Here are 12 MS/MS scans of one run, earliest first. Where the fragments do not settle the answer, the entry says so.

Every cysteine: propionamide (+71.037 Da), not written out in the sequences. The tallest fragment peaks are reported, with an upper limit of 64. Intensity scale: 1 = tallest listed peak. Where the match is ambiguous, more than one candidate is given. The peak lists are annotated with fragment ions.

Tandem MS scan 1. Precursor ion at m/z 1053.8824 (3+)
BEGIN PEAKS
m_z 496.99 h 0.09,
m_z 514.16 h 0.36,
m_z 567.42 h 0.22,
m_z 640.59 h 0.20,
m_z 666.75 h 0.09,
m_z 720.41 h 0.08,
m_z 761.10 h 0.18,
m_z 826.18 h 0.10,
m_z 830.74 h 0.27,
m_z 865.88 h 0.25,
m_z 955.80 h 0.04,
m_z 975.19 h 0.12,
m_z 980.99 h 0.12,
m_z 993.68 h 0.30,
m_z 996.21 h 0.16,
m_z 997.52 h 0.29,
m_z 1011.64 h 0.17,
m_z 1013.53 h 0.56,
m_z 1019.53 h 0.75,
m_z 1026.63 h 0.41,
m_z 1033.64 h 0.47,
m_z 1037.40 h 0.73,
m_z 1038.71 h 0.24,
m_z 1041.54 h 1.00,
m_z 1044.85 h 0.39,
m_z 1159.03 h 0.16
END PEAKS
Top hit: none found

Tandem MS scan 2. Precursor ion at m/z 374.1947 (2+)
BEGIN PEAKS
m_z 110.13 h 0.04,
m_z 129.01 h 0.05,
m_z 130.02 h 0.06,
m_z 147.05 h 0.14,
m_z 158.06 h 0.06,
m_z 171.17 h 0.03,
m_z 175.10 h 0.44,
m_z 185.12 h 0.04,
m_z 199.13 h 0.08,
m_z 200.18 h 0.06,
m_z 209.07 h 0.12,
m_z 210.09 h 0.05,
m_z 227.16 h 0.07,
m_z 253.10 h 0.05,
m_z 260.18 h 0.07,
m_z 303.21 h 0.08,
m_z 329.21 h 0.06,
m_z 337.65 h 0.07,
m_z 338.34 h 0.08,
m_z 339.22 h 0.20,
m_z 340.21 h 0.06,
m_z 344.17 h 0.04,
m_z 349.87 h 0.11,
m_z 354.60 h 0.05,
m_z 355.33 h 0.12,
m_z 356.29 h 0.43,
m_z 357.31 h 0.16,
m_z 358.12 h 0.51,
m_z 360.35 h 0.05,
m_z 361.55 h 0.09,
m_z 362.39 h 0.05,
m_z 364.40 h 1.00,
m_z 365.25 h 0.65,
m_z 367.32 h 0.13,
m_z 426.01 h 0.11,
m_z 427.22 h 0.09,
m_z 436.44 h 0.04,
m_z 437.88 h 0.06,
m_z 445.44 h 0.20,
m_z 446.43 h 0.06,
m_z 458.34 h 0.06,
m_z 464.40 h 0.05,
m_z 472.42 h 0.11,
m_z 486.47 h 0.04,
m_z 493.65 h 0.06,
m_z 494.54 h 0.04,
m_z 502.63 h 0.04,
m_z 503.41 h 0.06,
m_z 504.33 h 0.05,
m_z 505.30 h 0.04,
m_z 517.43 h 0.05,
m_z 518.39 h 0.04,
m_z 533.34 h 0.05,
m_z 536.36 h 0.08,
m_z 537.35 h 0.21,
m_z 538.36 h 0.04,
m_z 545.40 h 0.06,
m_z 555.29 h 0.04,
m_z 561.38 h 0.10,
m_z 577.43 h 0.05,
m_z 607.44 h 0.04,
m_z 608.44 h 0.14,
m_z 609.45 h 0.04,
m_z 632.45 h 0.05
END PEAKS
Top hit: unassigned

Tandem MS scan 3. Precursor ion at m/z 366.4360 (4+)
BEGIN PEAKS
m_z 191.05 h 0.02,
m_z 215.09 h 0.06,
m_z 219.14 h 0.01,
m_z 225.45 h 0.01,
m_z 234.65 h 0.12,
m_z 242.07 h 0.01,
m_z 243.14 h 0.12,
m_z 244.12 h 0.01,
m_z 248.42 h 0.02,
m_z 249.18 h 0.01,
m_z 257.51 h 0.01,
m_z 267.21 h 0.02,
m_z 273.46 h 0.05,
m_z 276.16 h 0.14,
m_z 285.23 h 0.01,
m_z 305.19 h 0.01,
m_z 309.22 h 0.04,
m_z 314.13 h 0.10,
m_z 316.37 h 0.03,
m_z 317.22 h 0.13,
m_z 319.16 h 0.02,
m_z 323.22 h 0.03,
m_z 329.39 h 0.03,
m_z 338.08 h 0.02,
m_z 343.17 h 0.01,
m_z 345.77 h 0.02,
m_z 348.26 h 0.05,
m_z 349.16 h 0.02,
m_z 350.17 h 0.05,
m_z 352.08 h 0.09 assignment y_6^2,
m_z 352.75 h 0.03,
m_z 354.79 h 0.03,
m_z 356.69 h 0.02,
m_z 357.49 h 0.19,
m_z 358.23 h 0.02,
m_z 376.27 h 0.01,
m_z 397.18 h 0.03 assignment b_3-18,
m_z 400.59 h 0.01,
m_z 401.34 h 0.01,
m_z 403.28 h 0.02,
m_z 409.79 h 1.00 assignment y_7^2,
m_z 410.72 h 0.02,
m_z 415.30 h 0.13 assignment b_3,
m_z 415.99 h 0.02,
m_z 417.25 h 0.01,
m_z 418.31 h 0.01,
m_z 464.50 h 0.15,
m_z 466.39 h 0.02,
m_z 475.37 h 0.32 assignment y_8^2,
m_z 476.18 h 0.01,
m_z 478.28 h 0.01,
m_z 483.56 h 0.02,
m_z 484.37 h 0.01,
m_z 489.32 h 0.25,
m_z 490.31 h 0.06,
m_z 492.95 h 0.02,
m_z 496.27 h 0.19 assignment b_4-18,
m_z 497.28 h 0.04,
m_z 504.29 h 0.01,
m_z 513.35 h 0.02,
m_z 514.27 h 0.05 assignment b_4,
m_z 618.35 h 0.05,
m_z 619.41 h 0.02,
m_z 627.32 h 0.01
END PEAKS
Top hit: EREVMDAEEVKK
How sure: 75%
Competing matches: -

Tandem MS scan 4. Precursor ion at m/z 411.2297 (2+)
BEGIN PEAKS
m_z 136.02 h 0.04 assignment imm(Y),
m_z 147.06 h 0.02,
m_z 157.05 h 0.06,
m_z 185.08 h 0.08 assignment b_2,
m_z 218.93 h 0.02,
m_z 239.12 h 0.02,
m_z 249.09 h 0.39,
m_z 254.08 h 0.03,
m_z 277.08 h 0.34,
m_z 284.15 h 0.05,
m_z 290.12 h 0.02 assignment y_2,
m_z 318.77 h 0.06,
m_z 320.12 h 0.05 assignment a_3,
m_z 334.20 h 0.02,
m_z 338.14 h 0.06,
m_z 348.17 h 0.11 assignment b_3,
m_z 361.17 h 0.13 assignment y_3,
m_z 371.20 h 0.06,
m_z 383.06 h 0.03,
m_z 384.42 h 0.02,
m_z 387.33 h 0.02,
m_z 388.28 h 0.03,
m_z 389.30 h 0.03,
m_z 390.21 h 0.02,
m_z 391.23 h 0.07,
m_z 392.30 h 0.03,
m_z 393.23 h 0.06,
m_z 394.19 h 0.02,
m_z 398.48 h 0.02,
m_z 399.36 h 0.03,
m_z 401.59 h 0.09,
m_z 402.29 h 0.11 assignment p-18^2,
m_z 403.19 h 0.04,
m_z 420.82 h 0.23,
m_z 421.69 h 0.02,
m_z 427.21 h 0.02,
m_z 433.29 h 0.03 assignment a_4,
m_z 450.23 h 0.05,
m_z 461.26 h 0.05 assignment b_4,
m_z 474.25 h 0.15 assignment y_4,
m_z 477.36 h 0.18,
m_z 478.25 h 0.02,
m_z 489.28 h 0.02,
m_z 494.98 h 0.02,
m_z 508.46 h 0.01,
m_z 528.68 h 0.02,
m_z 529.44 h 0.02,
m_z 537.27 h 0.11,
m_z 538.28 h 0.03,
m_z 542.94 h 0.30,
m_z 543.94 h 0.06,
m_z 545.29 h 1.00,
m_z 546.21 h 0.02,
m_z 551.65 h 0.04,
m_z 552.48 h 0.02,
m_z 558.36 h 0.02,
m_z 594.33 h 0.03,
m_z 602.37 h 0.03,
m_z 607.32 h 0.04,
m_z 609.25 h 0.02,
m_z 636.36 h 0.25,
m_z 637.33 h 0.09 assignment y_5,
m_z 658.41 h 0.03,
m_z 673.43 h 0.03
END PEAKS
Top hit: IAYLADR
How sure: 45%
Competing matches: -

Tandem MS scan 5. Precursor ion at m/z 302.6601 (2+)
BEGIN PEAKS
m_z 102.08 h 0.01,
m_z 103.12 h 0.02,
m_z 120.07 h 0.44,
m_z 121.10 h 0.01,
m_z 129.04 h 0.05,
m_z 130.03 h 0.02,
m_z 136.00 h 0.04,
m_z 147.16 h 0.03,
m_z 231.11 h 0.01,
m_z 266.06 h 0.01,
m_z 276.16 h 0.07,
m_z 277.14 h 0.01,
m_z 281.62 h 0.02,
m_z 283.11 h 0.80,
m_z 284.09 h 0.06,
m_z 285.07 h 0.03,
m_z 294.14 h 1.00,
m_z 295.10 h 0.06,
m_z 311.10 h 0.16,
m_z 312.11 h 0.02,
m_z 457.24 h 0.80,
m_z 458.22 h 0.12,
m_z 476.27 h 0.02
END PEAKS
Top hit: no reliable match

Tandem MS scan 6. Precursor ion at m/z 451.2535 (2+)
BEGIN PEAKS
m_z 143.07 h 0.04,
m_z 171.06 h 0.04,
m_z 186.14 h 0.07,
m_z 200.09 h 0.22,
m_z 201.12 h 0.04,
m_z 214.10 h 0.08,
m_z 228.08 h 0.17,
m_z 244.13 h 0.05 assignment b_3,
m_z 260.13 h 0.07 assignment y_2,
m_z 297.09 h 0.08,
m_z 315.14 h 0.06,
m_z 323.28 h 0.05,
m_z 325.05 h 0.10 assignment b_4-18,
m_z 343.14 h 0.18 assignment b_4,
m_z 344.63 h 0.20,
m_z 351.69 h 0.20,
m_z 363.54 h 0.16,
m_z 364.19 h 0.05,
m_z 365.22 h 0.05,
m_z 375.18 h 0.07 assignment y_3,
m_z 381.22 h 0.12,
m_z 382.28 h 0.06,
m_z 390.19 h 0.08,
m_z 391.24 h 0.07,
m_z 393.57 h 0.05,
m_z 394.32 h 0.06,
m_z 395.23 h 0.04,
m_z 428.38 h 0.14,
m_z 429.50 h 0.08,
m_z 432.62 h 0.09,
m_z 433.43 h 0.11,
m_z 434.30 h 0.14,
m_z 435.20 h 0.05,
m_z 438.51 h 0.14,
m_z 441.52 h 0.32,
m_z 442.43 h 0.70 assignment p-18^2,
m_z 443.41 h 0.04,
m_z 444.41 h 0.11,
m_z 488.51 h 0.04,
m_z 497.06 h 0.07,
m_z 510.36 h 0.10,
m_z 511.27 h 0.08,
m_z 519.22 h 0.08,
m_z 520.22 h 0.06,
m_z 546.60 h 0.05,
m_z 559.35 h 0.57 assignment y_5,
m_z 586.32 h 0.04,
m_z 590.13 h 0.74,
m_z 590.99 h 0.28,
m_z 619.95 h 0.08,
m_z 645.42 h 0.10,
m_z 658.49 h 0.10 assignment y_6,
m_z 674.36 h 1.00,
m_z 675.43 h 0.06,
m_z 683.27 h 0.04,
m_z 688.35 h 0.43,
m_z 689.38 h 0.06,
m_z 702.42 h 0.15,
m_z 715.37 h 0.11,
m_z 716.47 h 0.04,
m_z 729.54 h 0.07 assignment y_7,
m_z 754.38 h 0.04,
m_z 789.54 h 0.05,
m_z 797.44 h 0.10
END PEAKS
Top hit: GDAVIADLK
How sure: 70%
Competing matches: -

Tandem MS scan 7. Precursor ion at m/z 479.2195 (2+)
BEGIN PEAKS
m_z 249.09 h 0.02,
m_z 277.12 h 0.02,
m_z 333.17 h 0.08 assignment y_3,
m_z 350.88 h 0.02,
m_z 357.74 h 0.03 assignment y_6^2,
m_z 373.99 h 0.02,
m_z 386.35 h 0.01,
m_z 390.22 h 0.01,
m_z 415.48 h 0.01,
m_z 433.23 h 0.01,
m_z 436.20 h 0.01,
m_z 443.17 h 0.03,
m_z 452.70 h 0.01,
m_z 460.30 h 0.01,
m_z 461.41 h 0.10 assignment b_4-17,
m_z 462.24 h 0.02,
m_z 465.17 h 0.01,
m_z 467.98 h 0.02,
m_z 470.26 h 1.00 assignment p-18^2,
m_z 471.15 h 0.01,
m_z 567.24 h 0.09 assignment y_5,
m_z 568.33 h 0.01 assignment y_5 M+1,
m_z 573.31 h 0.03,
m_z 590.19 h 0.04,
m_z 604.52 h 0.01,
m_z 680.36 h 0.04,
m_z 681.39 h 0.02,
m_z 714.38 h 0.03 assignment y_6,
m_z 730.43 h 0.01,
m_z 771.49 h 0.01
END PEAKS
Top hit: QDFSFGEK
How sure: 75%
Competing matches: -

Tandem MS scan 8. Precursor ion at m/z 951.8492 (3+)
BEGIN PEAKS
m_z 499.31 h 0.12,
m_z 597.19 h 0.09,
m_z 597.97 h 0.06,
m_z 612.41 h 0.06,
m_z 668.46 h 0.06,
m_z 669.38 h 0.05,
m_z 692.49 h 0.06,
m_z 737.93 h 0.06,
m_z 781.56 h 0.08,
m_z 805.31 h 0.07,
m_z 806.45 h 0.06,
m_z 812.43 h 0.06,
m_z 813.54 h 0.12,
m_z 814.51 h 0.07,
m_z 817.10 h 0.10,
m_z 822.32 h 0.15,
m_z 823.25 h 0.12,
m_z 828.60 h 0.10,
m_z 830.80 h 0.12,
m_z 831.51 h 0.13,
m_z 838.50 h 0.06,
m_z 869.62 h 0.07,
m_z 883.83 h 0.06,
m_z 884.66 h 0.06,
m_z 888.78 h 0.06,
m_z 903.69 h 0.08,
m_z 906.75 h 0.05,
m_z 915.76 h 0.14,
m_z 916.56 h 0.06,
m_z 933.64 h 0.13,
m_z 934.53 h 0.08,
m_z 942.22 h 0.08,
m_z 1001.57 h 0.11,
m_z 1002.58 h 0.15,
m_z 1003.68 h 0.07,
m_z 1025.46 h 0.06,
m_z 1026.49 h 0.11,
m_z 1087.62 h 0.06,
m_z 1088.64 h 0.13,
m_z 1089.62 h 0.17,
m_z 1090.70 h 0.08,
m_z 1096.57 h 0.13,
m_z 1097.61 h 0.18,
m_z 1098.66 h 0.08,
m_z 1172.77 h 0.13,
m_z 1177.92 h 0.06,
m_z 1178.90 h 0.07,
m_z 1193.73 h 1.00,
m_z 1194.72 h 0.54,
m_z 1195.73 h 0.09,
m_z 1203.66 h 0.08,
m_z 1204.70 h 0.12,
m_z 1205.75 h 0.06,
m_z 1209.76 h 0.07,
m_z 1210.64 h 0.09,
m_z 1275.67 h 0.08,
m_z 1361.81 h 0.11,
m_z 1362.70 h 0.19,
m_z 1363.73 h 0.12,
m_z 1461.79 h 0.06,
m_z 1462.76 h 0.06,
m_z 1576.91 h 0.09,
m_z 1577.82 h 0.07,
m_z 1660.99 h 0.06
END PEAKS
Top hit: unknown

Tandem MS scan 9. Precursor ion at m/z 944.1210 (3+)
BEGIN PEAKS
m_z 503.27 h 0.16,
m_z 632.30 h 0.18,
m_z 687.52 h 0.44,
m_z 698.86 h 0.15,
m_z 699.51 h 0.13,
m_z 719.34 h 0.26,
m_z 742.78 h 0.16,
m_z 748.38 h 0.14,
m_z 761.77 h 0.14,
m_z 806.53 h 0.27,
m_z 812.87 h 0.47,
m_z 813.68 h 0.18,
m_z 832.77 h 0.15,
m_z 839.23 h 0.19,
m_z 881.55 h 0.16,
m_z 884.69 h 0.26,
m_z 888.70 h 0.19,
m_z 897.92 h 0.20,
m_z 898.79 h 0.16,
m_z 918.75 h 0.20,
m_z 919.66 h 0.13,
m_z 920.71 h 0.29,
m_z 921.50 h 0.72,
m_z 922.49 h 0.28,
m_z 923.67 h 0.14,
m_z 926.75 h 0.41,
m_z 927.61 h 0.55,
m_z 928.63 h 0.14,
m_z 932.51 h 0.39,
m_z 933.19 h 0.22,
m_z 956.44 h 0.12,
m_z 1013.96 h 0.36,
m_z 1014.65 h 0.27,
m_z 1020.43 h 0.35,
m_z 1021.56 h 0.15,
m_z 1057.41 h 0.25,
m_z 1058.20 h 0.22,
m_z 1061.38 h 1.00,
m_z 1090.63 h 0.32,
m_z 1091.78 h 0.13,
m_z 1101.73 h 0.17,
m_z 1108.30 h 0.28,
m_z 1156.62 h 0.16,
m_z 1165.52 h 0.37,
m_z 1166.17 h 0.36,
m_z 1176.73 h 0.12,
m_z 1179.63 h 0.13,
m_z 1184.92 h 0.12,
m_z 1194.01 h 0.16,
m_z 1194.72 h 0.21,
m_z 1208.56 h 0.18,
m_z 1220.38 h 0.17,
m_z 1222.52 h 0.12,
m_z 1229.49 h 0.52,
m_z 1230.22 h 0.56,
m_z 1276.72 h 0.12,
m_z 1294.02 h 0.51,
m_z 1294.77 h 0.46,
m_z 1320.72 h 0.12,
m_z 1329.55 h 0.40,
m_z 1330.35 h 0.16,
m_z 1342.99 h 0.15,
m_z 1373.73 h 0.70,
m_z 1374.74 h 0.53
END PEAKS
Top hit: unidentified

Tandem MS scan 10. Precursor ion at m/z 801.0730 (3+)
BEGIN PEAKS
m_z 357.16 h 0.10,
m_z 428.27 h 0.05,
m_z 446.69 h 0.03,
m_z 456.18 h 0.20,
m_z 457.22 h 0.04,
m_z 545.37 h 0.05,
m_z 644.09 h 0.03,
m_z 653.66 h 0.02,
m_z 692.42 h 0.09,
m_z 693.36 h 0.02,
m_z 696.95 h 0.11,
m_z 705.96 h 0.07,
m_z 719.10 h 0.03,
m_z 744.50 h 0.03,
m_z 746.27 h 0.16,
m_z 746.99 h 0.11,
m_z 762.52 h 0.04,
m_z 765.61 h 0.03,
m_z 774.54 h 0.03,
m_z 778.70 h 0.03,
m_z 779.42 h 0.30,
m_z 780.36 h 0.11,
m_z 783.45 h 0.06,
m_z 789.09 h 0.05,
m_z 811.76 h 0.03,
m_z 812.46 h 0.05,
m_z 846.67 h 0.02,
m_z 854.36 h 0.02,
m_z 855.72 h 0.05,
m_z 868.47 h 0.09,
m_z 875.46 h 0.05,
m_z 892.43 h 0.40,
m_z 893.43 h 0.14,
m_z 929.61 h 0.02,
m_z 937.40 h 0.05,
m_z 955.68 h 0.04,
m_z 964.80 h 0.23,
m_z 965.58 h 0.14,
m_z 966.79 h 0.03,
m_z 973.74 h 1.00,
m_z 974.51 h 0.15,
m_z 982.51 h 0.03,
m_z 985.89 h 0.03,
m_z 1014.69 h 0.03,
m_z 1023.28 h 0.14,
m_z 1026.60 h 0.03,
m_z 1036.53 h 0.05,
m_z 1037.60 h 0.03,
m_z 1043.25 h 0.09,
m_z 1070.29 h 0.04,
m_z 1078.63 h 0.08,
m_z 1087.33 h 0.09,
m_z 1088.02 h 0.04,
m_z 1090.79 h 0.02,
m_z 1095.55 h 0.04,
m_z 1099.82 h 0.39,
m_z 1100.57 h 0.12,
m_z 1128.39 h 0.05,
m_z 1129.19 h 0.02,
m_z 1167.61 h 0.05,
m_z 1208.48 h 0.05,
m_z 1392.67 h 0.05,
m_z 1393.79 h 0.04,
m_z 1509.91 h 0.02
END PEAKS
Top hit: no confident match

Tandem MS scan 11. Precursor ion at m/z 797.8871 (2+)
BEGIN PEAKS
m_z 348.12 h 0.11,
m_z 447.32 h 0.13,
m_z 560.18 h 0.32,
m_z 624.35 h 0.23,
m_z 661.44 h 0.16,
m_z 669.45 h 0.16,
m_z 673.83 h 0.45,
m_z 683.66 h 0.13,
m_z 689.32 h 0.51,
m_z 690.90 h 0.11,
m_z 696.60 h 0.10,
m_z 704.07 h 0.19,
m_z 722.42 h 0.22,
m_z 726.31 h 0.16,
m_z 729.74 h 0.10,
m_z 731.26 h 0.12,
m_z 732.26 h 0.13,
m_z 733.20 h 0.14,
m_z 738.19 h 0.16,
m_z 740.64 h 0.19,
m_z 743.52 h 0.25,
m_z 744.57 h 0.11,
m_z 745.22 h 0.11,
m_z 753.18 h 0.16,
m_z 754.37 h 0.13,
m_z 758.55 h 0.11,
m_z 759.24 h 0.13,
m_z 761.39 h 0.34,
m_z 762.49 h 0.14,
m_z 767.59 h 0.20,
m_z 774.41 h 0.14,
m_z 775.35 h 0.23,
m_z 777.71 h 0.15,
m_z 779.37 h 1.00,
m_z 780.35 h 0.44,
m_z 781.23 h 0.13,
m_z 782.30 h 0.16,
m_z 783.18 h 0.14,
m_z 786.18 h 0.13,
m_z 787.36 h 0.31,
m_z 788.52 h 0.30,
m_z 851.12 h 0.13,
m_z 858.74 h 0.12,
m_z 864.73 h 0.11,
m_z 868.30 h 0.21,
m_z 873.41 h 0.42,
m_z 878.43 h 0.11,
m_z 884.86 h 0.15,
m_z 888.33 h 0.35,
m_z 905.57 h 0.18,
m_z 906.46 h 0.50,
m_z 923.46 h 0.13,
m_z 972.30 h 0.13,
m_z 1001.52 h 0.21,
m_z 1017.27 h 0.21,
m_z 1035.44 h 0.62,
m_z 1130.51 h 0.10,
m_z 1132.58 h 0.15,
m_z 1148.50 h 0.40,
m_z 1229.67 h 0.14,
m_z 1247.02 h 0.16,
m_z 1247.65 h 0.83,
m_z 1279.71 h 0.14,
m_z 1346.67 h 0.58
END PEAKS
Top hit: no confident match

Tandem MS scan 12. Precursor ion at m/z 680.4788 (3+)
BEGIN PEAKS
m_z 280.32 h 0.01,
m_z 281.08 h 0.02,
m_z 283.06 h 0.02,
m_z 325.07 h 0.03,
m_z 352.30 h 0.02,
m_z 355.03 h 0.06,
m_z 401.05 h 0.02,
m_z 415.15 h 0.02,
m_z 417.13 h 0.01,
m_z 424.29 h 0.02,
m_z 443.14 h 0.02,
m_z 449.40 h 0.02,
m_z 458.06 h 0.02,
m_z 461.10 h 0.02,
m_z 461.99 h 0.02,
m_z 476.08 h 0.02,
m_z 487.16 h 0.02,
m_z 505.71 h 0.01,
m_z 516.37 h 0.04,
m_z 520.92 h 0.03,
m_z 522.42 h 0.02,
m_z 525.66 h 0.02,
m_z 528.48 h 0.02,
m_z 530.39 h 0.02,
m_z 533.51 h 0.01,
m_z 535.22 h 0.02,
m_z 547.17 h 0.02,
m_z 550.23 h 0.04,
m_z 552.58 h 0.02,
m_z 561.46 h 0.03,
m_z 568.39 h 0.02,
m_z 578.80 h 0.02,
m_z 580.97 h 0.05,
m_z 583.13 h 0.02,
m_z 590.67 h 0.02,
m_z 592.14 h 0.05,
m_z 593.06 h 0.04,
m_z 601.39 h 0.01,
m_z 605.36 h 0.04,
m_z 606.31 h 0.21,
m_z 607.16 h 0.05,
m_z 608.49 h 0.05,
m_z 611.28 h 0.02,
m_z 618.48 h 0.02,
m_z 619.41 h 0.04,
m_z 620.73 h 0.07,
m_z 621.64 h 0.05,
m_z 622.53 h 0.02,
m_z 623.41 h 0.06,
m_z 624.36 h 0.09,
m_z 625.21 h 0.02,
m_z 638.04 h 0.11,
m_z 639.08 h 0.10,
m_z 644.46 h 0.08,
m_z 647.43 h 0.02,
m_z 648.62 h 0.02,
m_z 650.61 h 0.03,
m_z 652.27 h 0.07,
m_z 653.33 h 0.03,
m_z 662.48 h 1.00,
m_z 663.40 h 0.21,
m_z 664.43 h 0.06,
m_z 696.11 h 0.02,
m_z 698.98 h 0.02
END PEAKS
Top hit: no confident match

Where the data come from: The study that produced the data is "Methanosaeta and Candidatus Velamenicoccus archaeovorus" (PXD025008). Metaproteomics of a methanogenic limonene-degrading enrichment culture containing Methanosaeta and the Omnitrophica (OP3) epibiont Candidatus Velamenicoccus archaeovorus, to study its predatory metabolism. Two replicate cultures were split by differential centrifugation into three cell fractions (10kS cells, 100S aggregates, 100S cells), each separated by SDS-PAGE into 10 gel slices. Sample details: run type: fraction series; organism: Methanosaeta and Candidatus Velamenicoccus archaeovorus (enrichment culture); material: cells; medium: methanogenic medium with limonene as carbon source; extract: 10 000 S pellet (10kS cells); fraction: gel slice 04. The digestion used trypsin. Data were collected with CID fragmentation on LTQ Orbitrap Velos. Fragment tolerance: 0.5 m/z.